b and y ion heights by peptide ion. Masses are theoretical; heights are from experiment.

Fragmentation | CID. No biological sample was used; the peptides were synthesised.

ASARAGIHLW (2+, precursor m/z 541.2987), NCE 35
(205.097,9) [y1]
(318.181,13) [y2]
(382.712,100) [b8++]
(386.215,2) [b4]
(439.254,76) [b9++]
(455.240,8) [y3]
(462.264,2) [y8++]
(505.780,2) [y9++]
(514.273,3) [b6]
(627.357,22) [b7]
(696.383,2) [y6]
(764.416,38) [b8]
(877.500,6) [b9]

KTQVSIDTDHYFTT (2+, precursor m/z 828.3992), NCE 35
(457.277,5) [b4]
(531.245,2) [y4]
(544.309,3) [b5]
(563.280,19) [b10++]
(644.812,50) [b11++]
(649.799,2) [y11++]
(657.393,9) [b6]
(668.304,16) [y5]
(718.346,76) [b12++]
(764.352,1) [y13++]
(768.870,100) [b13++]
(772.420,21) [b7]
(783.331,5) [y6]
(873.468,2) [b8]
(884.378,12) [y7]
(988.495,13) [b9]
(999.405,13) [y8]
(1112.490,4) [y9]
(1125.553,16) [b10]
(1199.521,14) [y10]
(1288.617,10) [b11]
(1298.590,4) [y11]
(1426.649,2) [y12]
(1435.685,2) [b12]
(1527.696,5) [y13]

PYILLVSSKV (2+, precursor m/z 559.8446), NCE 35
(246.181,12) [y2]
(260.160,2) [y5++]
(261.123,54) [b2]
(316.703,2) [y6++]
(333.213,18) [y3]
(373.245,1) [y7++]
(374.207,41) [b3]
(420.245,47) [y4]
(429.787,5) [y8++]
(487.292,36) [b4]
(501.305,44) [b9++]
(511.318,13) [y9++]
(519.314,49) [y5]
(600.376,58) [b5]
(632.398,39) [y6]
(699.444,100) [b6]
(745.482,65) [y7]
(786.476,23) [b7]
(858.566,96) [y8]
(873.508,25) [b8]
(1001.603,24) [b9]
(1021.629,11) [y9]

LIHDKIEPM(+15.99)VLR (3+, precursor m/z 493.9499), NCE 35
(227.175,8) [b2]
(288.203,3) [y2]
(316.183,44) [y5++]
(364.234,11) [b3]
(387.271,6) [y3]
(425.245,14) [b7++]
(501.294,3) [y8++]
(558.808,25) [y9++]
(627.337,100) [y10++]
(631.360,28) [y5]
(683.879,6) [y11++]
(760.402,6) [y6]
(849.483,14) [b7]
(873.486,3) [y7]

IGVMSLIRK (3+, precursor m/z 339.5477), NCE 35
(171.113,3) [b2]
(374.231,6) [y6++]
(416.298,2) [y3]
(423.765,16) [y7++]
(452.276,100) [y8++]

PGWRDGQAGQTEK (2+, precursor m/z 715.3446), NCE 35
(276.155,7) [y2]
(341.161,7) [b3]
(377.203,21) [y3]
(399.188,2) [b7++]
(434.707,5) [b8++]
(497.262,19) [b4]
(505.262,7) [y4]
(527.247,26) [b10++]
(545.268,5) [y10++]
(562.283,29) [y5]
(577.771,14) [b11++]
(612.289,100) [b5]
(633.320,62) [y6]
(638.307,21) [y11++]
(642.292,69) [b12++]
(666.818,14) [y12++]
(669.310,10) [b6]
(761.379,2) [y7]
(797.369,43) [b7]
(818.400,88) [y8]
(868.406,43) [b8]
(925.427,24) [b9]
(933.427,19) [y9]
(1053.486,55) [b10]
(1089.528,5) [y10]
(1154.534,19) [b11]
(1283.576,29) [b12]

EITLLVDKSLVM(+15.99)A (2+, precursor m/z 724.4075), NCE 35
(237.090,23) [y2]
(243.134,2) [b2]
(336.159,19) [y3]
(344.182,4) [b3]
(439.736,16) [y8++]
(449.243,4) [y4]
(456.774,3) [b8++]
(457.266,12) [b4]
(496.278,2) [y9++]
(500.290,1) [b9++]
(536.275,10) [y5]
(552.820,18) [y10++]
(556.832,5) [b10++]
(570.350,22) [b5]
(603.344,6) [y11++]
(606.366,10) [b11++]
(659.886,3) [y12++]
(664.370,14) [y6]
(669.418,31) [b6]
(679.884,100) [b12++]
(779.397,52) [y7]
(784.445,9) [b7]
(878.465,61) [y8]
(912.540,10) [b8]
(991.549,25) [y9]
(999.572,10) [b9]
(1104.633,6) [y10]
(1112.656,38) [b10]
(1205.681,6) [y11]
(1211.725,88) [b11]

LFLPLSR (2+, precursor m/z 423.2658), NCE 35
(236.648,2) [y4++]
(261.160,68) [b2]
(262.151,11) [y2]
(293.190,14) [y5++]
(374.244,46) [b3]
(375.235,11) [y3]
(472.288,100) [y4]
(584.381,1) [b5]
(585.372,89) [y5]
(732.440,3) [y6]

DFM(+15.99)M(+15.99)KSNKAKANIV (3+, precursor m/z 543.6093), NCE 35
(231.170,3) [y2]
(263.103,11) [b2]
(372.242,5) [y7++]
(386.654,5) [b6++]
(410.138,5) [b3]
(429.264,8) [y8++]
(443.675,21) [b7++]
(472.780,8) [y9++]
(507.723,13) [b8++]
(536.827,18) [y10++]
(607.289,8) [b10++]
(610.345,16) [y11++]
(615.382,24) [y6]
(642.807,8) [b11++]
(683.863,39) [y12++]
(685.268,8) [b5]
(699.829,34) [b12++]
(743.477,8) [y7]
(756.371,100) [b13++]
(757.397,21) [y13++]
(772.300,3) [b6]
(886.343,5) [b7]

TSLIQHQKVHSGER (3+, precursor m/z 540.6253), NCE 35
(175.119,15) [y1]
(181.095,4) [y3++]
(189.087,7) [b2]
(293.141,15) [y5++]
(302.171,14) [b3]
(304.162,2) [y2]
(342.675,8) [y6++]
(361.183,9) [y3]
(406.722,9) [y7++]
(415.255,10) [b4]
(448.215,44) [y4]
(468.767,7) [b8++]
(470.752,14) [y8++]
(518.301,25) [b9++]
(585.274,58) [y5]
(586.830,33) [b10++]
(603.310,26) [y10++]
(630.346,10) [b11++]
(658.857,3) [b12++]
(659.852,100) [y11++]
(680.373,9) [b6]
(684.342,23) [y6]
(716.394,99) [y12++]
(723.378,57) [b13++]
(759.910,23) [y13++]
(808.431,6) [b7]
(812.437,13) [y7]
(936.526,5) [b8]
(940.496,6) [y8]
(1035.595,3) [b9]
(1077.555,1) [y9]

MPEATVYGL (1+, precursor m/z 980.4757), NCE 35
(352.187,2) [y3]
(358.143,6) [b3]
(429.180,6) [b4]
(451.255,2) [y4]
(530.228,24) [b5]
(552.303,6) [y5]
(623.340,6) [y6]
(629.296,100) [b6]
(752.383,3) [y7]
(792.360,58) [b7]
(849.435,92) [y8]